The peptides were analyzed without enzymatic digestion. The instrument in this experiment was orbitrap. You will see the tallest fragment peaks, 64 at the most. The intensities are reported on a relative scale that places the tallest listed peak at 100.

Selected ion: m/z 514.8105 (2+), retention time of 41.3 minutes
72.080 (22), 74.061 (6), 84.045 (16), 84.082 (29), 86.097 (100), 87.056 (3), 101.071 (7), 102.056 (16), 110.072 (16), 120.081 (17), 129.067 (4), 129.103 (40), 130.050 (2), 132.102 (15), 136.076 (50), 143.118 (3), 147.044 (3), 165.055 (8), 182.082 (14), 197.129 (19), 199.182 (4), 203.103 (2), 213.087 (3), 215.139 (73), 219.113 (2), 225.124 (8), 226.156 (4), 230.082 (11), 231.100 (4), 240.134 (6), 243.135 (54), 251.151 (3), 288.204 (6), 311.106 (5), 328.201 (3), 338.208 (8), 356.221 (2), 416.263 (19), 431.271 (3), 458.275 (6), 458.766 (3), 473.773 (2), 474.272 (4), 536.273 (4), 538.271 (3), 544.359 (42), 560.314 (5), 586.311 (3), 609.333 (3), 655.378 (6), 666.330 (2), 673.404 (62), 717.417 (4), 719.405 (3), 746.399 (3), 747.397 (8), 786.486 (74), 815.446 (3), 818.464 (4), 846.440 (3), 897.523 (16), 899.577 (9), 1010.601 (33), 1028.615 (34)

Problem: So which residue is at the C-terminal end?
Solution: That is leucine or isoleucine (L/I).

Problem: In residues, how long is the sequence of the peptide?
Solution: 8 residues in total.

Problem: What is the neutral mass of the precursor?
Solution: Result 1027.606 Da; calc: (m/z − 1.00728) × 2.

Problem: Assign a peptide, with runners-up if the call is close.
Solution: ELLEKQRL
Certainty: firm

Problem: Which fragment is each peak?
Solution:
mz,ion
86.097,immonium L/I
786.486,y6
215.139,a2
673.404,y5
243.135,b2
544.359,y4
1028.615,parent
84.082,immonium K-NH3
416.263,y3
84.045,immonium E-H2O
102.056,a1
897.523,b7
132.102,y1
899.577,y7
338.208,b3-H2O
225.124,b2-H2O
101.071,immonium Q
288.204,y2
328.201,y5-H2O(2+)
356.221,b3

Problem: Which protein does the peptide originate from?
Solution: Coiled-coil domain-containing protein 93 (CCDC93, Q567U6), residues 597 to 604.

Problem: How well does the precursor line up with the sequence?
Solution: The computed m/z is 514.8086; the error is therefore +3.7 ppm.